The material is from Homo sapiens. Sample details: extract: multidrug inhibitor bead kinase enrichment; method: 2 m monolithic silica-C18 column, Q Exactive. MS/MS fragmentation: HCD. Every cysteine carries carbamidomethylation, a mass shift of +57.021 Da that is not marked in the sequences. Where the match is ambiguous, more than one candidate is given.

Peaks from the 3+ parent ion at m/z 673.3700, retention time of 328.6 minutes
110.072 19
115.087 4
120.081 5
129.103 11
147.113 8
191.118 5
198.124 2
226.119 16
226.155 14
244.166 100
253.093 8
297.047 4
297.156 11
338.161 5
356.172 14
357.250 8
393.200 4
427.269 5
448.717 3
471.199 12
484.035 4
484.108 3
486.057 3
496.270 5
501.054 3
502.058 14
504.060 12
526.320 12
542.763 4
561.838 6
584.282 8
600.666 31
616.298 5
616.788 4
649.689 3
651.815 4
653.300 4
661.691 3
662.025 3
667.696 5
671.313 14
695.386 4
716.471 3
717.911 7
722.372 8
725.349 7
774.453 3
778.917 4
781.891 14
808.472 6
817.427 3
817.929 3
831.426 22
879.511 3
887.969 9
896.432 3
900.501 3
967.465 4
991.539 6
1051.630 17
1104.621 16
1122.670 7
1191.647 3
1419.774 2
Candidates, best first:
- AFHDISPQAPTHFLVIPK	99%
Modified residues: none; Precursor error: +4.8 ppm; Matched intensity: 77%; From protein: Adenosine 5'-monophosphoramidase HINT1 (HINT1, P49773); Position in protein: 40-57; Organism: Homo sapiens; Order not fixed by the main ion series: P7-Q8, P10-T11
What each peak is:
imm(H) 110.072
imm(F) 120.081
y1-H2O 129.103
y1 147.113
a2 191.118
int(PQ-CO) 198.124
int(PQ) 226.119
y2-H2O 226.155
y2 244.166
int(HD) 253.093
int(PQA) 297.156
b3-H2O 338.161
b3 356.172
y3 357.250
y7++ 427.269
b8++ 448.717
b4 471.199
y9++ 526.320
y10++ 561.838
b5 584.282
y16+++ 600.666
y17+++ 649.689
b12++ 651.815
b6-H2O 653.300
precursor-NH3+++ 667.696
b6 671.313
int(PTHFLV) 695.386
y6 716.471
y13++ 717.911
b13++ 725.349
y14++ 774.453
b14++ 781.891
b15++ 831.426
b16++ 887.969
b8 896.432
y16++ 900.501
b9 967.465
y9 1051.630
y10 1122.670